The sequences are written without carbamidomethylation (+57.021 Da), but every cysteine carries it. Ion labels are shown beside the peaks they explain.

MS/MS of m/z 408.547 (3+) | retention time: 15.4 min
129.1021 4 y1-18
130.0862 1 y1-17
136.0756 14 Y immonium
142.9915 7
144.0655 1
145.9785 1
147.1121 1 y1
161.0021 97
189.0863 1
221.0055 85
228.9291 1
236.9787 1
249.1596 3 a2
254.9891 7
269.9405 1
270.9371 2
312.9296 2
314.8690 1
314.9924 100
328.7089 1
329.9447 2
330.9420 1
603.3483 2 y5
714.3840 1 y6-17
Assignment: YIDTQDVNKK
Confidence: tentative, 60%
Precursor neutral mass: 1222.619 Da

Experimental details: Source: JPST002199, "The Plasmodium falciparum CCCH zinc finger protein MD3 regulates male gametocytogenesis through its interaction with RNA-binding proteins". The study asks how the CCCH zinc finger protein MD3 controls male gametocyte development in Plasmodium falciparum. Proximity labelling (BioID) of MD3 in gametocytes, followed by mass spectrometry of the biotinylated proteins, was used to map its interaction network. Conditions of this sample: organism: Plasmodium falciparum. Cleaved with trypsin. Fragmentation by HCD.